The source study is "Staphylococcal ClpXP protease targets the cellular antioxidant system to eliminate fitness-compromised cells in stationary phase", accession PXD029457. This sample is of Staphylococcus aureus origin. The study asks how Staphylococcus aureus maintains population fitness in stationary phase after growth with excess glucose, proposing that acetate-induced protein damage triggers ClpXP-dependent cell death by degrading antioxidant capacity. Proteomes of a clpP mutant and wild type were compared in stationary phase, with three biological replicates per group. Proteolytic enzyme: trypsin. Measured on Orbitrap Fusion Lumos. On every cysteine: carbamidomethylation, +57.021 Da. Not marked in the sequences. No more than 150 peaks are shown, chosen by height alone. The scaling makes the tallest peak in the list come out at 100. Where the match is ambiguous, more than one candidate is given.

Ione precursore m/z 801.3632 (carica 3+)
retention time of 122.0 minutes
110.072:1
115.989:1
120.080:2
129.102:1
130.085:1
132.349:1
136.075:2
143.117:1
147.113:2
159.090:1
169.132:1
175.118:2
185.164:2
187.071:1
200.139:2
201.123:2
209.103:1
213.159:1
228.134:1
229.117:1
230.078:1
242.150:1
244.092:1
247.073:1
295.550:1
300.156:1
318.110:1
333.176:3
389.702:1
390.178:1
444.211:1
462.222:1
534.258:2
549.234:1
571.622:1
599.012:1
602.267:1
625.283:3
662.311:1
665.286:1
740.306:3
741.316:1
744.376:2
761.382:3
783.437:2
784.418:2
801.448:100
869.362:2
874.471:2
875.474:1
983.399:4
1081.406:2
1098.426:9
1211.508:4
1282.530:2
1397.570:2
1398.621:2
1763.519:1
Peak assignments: 1098.426 y9, 1211.508 y10, 983.399 y8, 740.306 y6, 625.283 y5, 761.382 b7, 333.176 y3, 1397.570 y12, 185.164 a2, 120.080 Imm-F, 200.139 int(VQ-CO), 136.075 Imm-Y, 1081.406 y9-NH3, 201.123 int(LD-CO), 874.471 b8, 147.113 y1, 1282.530 y11, 869.362 y7, 228.134 int(VQ), 444.211 y4-H2O, 213.159 b2, 300.156 int(DAL), 462.222 y4, 244.092 int(NE), 247.073 int(MD), 129.102 y1-H2O, 318.110 int(MDA), 187.071 int(DA), 875.474 b8 isotope, 229.117 int(LD), 230.078 int(DN), 130.085 y1-NH3, 741.316 y6 isotope
Candidate: IVQSFDALMDALDNEDYEGEK
Confidence in the match: 99%
Alternatives: none
Molecular formula: C103H156N24O40S
Calculated mass: 2401.0631 Da
Mass error: +1.9 ppm
Backbone bonds with an ion: 14 of 20
Precursor neutral mass: 2401.068 Da